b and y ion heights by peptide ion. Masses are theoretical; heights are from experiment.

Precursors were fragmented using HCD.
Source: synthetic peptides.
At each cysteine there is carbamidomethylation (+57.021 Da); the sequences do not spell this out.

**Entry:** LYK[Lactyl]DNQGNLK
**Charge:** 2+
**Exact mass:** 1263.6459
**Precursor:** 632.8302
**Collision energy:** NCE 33
| Mass | height [%] | label |
| ----- | ----- | ----- |
| 988.506 | 100.0 | y(8) |
| 788.390 | 85.7 | y(7) |
| 673.363 | 28.2 | y(6) |
| 1151.569 | 24.2 | y(9) |
| 431.261 | 20.0 | y(4) |
| 147.113 | 19.6 | y(1) |
| 576.288 | 14.1 | y(9)²⁺ |
| 477.271 | 11.9 | b(3) |
| 277.155 | 9.8 | b(2) |
| 494.757 | 9.2 | y(8)²⁺ |
| 260.197 | 7.7 | y(2) |
| 559.320 | 6.8 | y(5) |
| 374.240 | 4.6 | y(3) |
| 706.341 | 3.1 | b(5) |

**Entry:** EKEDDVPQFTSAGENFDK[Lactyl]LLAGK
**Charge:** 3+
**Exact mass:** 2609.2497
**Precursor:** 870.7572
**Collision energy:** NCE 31
| Mass | height [%] | label |
| ----- | ----- | ----- |
| 275.171 | 100.0 | y(3) |
| 204.134 | 76.4 | y(2) |
| 147.113 | 59.1 | y(1) |
| 388.255 | 51.4 | y(4) |
| 1263.658 | 46.7 | y(11) |
| 941.421 | 46.4 | b(8) |
| 947.981 | 46.2 | y(17)²⁺ |
| 816.483 | 43.9 | y(7) |
| 716.310 | 40.0 | b(6) |
| 501.340 | 35.3 | y(5) |
| 1077.594 | 31.1 | y(9) |
| 595.272 | 26.3 | b(10)²⁺ |
| 258.145 | 26.2 | b(2) |
| 632.333 | 24.5 | y(11)²⁺ |
| 701.456 | 23.2 | y(6) |
| 1206.636 | 21.0 | y(10) |
| 387.187 | 19.2 | b(3) |
| 482.279 | 18.2 | y(8)²⁺ |
| 502.214 | 16.5 | b(4) |
| 544.748 | 15.6 | b(9)²⁺ |
| 1421.727 | 14.6 | y(13) |
| 1334.695 | 14.0 | y(12) |
| 711.367 | 10.7 | y(13)²⁺ |
| 835.425 | 10.5 | y(15)²⁺ |
| 1522.775 | 9.5 | y(14) |
| 539.301 | 9.0 | y(9)²⁺ |
| 309.124 | 8.7 | b(5)²⁺ |
| 1088.490 | 8.1 | b(9) |
| 617.241 | 7.5 | b(5) |
| 1112.542 | 5.9 | y(20)²⁺ |
| 471.214 | 5.6 | b(8)²⁺ |
| 1404.628 | 3.6 | b(13) |
| 1347.606 | 3.0 | b(12) |
| 813.362 | 2.7 | b(7) |
| 138.089 | 1.9 | y(3)²⁺ |

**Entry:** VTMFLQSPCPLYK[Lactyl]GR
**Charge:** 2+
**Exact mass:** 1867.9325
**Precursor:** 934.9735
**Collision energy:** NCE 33
| Mass | height [%] | label |
| ----- | ----- | ----- |
| 805.457 | 100.0 | y(6) |
| 432.257 | 66.0 | y(3) |
| 175.119 | 58.3 | y(1) |
| 201.123 | 58.0 | b(2) |
| 479.232 | 55.9 | b(4) |
| 232.140 | 44.5 | y(2) |
| 595.320 | 36.7 | y(4) |
| 332.164 | 34.9 | b(3) |

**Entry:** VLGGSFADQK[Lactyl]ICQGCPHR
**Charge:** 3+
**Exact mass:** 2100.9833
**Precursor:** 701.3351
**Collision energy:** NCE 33
| Mass | height [%] | label |
| ----- | ----- | ----- |
| 175.119 | 100.0 | y(1) |
| 409.231 | 40.6 | y(3) |
| 213.160 | 27.9 | b(2) |
| 626.283 | 11.4 | y(5) |

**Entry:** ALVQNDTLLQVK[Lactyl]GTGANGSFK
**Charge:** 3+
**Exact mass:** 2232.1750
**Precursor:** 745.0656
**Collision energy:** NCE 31
| Mass | height [%] | label |
| ----- | ----- | ----- |
| 838.405 | 100.0 | y(9) |
| 185.128 | 39.9 | b(2) |
| 1038.521 | 33.9 | y(10) |
| 680.336 | 29.3 | y(7) |
| 855.457 | 19.0 | b(8) |
| 1137.590 | 17.2 | y(11) |
| 781.384 | 16.3 | y(8) |
| 147.113 | 13.6 | y(1) |
| 742.373 | 11.7 | b(7) |
| 623.315 | 11.0 | y(6) |
| 438.235 | 10.0 | y(4) |
| 1265.648 | 9.9 | y(12) |
| 294.181 | 9.7 | y(2) |
| 284.197 | 9.5 | b(3) |
| 552.278 | 8.4 | y(5) |
| 519.764 | 7.8 | y(10)²⁺ |
| 968.541 | 7.8 | b(9) |
| 1195.668 | 7.6 | b(11) |
| 1096.600 | 5.8 | b(10) |
| 412.255 | 5.3 | b(4) |
| 381.213 | 4.4 | y(3) |
| 391.196 | 3.5 | y(8)²⁺ |
| 569.299 | 3.0 | y(11)²⁺ |
| 841.460 | 2.5 | b(16)²⁺ |
| 641.325 | 2.1 | b(6) |
| 340.672 | 1.3 | y(7)²⁺ |
| 975.500 | 1.2 | y(18)²⁺ |
| 898.481 | 1.0 | b(17)²⁺ |
| 726.906 | 0.2 | b(13)²⁺ |

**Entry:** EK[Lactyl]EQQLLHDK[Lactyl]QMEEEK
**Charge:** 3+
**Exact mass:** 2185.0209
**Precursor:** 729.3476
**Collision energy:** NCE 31
| Mass | height [%] | label |
| ----- | ----- | ----- |
| 147.113 | 100.0 | y(1) |
| 623.274 | 38.4 | y(9)²⁺ |
| 276.155 | 33.3 | y(2) |
| 330.166 | 32.7 | b(2) |
| 993.456 | 27.3 | y(7) |
| 1245.542 | 23.2 | y(9) |
| 941.494 | 21.9 | b(7) |
| 736.359 | 18.2 | y(11)²⁺ |
| 928.938 | 17.7 | y(14)²⁺ |
| 1108.483 | 15.3 | y(8) |
| 679.816 | 14.7 | y(10)²⁺ |
| 405.198 | 10.5 | y(3) |
| 864.417 | 9.9 | y(13)²⁺ |
| 715.326 | 8.1 | b(5) |
| 459.209 | 7.8 | b(3) |
| 1020.465 | 6.3 | b(15)²⁺ |
| 587.267 | 6.1 | b(4) |
| 534.241 | 5.5 | y(4) |
| 203.103 | 5.1 | y(3)²⁺ |
| 1193.580 | 4.9 | b(9) |
| 761.381 | 4.3 | b(11)²⁺ |
| 1393.696 | 4.1 | b(10) |
| 665.281 | 2.9 | y(5) |
| 891.422 | 2.8 | b(13)²⁺ |

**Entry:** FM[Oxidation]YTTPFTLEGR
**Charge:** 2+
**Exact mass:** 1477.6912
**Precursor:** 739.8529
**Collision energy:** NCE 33
| Mass | height [%] | label |
| ----- | ----- | ----- |
| 1184.595 | 100.0 | y(10) |
| 819.436 | 96.8 | y(7) |
| 1021.531 | 48.7 | y(9) |
| 295.111 | 43.5 | b(2) |
| 920.484 | 33.1 | y(8) |
| 232.140 | 13.9 | y(2) |
| 458.174 | 8.8 | b(3) |
| 175.119 | 8.8 | y(1) |
| 575.315 | 6.9 | y(5) |
| 722.383 | 4.4 | y(6) |
| 361.183 | 4.4 | y(3) |
| 474.267 | 4.3 | y(4) |
| 410.222 | 3.5 | y(7)²⁺ |
| 559.222 | 2.8 | b(4) |
| 666.319 | 0.7 | y(11)²⁺ |
| 460.745 | 0.6 | y(8)²⁺ |

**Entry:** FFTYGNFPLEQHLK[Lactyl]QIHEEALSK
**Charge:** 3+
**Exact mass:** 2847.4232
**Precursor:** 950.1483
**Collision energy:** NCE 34
| Mass | height [%] | label |
| ----- | ----- | ----- |
| 295.144 | 100.0 | b(2) |
| 986.529 | 68.7 | y(16)²⁺ |
| 813.410 | 66.6 | y(7) |
| 396.192 | 39.9 | b(3) |
| 418.266 | 35.6 | y(4) |
| 1504.812 | 31.5 | y(12) |
| 676.351 | 29.6 | y(6) |
| 1254.669 | 28.7 | y(10) |
| 234.145 | 27.2 | y(2) |
| 147.113 | 25.8 | y(1) |
| 1145.595 | 23.7 | y(19)²⁺ |
| 1054.553 | 23.4 | y(9) |
| 1277.651 | 22.5 | y(21)²⁺ |
| 547.309 | 22.3 | y(5) |
| 1060.063 | 21.4 | y(17)²⁺ |
| 881.460 | 20.8 | y(14)²⁺ |
| 347.229 | 20.1 | y(3) |
| 1367.753 | 19.1 | y(11) |
| 926.494 | 16.3 | y(8) |
| 1227.127 | 16.3 | y(20)²⁺ |

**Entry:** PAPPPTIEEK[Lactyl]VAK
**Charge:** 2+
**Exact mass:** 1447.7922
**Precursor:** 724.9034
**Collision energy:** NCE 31
| Mass | height [%] | label |
| ----- | ----- | ----- |
| 640.858 | 100.0 | y(11)²⁺ |
| 592.332 | 67.7 | y(10)²⁺ |
| 169.097 | 28.9 | b(2) |
| 1086.604 | 27.4 | y(9) |
| 543.806 | 18.3 | y(9)²⁺ |
| 1183.657 | 14.1 | y(10) |
| 147.113 | 11.5 | y(1) |
| 218.150 | 8.0 | y(2) |
| 1280.710 | 7.6 | y(11) |
| 646.377 | 4.1 | y(5) |
| 363.203 | 4.0 | b(4) |
| 266.150 | 3.5 | b(3) |
| 317.218 | 2.7 | y(3) |
| 775.420 | 2.2 | y(6) |
| 989.551 | 2.2 | y(8) |
| 517.334 | 1.8 | y(4) |
| 888.504 | 1.4 | y(7) |
| 674.387 | 1.0 | b(7) |
| 676.377 | 0.2 | y(12)²⁺ |
| 388.213 | 0.2 | y(6)²⁺ |
| 444.755 | 0.2 | y(7)²⁺ |

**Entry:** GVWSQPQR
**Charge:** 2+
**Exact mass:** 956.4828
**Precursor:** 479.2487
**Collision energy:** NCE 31
| Mass | height [%] | label |
| ----- | ----- | ----- |
| 400.230 | 100.0 | y(3) |
| 615.321 | 81.9 | y(5) |
| 801.400 | 65.7 | y(6) |
| 175.119 | 46.7 | y(1) |
| 157.097 | 40.8 | b(2) |
| 528.289 | 38.1 | y(4) |
| 401.204 | 19.1 | y(6)²⁺ |
| 343.176 | 13.1 | b(3) |
| 303.178 | 5.6 | y(2) |
| 430.208 | 3.7 | b(4) |
| 558.267 | 1.8 | b(5) |
| 783.378 | 1.7 | b(7) |
| 264.648 | 1.5 | y(4)²⁺ |